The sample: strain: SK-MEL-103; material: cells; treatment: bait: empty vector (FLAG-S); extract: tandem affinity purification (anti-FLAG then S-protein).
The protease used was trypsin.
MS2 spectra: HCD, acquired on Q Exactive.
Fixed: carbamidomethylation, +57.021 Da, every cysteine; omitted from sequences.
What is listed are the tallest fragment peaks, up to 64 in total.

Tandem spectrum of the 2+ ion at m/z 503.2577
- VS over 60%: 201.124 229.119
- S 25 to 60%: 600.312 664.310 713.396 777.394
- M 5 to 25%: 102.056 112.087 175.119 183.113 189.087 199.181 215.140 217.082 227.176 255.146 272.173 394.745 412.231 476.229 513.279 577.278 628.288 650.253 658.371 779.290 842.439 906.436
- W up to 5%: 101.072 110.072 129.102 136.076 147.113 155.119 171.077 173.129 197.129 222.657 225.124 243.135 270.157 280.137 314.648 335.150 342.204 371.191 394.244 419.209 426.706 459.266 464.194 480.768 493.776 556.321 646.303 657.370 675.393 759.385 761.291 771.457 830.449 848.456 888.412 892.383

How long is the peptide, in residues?
Length: 9 residues.

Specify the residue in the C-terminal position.
Residue: arginine (R).

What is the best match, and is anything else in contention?
VELSTGM[+15.9949]PR
Estimated confidence: 99%
Runners-up: n/a

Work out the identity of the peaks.
229.119 is b2, 201.124 is a2, 664.310 is y6, 713.396 is y7-CH4SO, 777.394 is y7, 600.312 is y6-CH4SO, 577.278 is y5, 175.119 is y1, 476.229 is y4, 102.056 is imm E, 513.279 is y5-CH4SO, 189.087 is int(ST), 215.140 is int(EL-CO), 906.436 is y8, 272.173 is y2, 842.439 is y8-CH4SO, 412.231 is y4-CH4SO, 255.146 is y2-NH3, 112.087 is imm R-NH3, 342.204 is b3, 280.137 is y5-H2O^2+, 171.077 is int(ST-H2O), 243.135 is int(EL), 646.303 is y6-H2O, 419.209 is y3, 225.124 is int(EL-H2O), 759.385 is y7-H2O

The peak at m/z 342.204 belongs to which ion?
The m/z 342.204 peak is b3, meaning the first 3 residues (VEL), charge 1+.

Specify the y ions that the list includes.
y1, y2, y3, y4, y5, y6, y7 and y8.

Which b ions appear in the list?
b2 and b3.